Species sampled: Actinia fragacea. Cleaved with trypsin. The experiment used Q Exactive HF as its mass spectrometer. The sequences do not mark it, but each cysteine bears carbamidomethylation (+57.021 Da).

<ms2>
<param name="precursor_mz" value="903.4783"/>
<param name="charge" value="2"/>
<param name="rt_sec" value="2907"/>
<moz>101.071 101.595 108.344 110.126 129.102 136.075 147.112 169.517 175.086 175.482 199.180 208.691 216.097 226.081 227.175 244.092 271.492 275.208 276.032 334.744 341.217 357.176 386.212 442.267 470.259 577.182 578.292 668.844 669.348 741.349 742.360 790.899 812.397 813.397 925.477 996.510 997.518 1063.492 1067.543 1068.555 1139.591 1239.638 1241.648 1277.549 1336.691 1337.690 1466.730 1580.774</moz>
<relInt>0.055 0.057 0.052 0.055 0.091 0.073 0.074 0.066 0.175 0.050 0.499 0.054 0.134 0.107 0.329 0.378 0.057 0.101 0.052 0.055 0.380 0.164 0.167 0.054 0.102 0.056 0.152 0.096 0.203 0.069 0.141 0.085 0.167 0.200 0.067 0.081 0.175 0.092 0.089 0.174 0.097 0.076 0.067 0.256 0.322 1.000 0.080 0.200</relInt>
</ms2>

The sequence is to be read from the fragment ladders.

Neutral mass 1804.942 Da (precursor m/z 903.4783, 2+).

We read the y series from the C-terminus, starting from water plus a proton (19.018):
y1 147.112: +128.094 = K
y2 275.208: +128.096 = K
y ion 578.292: +303.084 = a gap, left open
y ion 741.349: +163.057 = Y
y ion 812.397: +71.048 = A
y ion 925.477: +113.080 = L/I
y ion 996.510: +71.033 = A
y ion 1067.543: +71.033 = A
y ion 1239.638: +172.095 = a mass that would fit A + T
y ion 1336.691: +97.053 = P
End of the y ladder to MH+: 469.26 = a gap, left open

b ions: N-terminus first, starting mass one proton (1.007):
b2 227.175: +226.168 = a gap consistent with L/I + L/I
b3 341.217: +114.042 = N
b4 470.259: +129.042 = E

Together the steps give [226.168 Da]NEP[172.095 Da]AALAY[303.084 Da]KK, with each open stretch written as its mass. I and L are not distinguished.

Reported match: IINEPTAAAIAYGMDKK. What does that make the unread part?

226.168 Da is II, whose residues add up to 226.168.
172.095 Da is TA, whose residues add up to 172.085.
303.084 Da is GMD, whose residues add up to 303.089.
The whole peptide comes to 1804.939 Da, against 1804.942 measured.

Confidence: firm, 99%
Interpreted peaks:
* 129.102 = y1-18
* 136.075 = immonium Y
* 147.112 = y1
* 199.180 = a2
* 227.175 = b2
* 275.208 = y2
* 341.217 = b3
* 357.176 = internal-INE
* 442.267 = a4
* 470.259 = b4
* 578.292 = y5
* 668.844 = y13^2
* 741.349 = y6
* 812.397 = y7
* 925.477 = y8
* 996.510 = y9
* 1067.543 = y10
* 1239.638 = y12
* 1336.691 = y13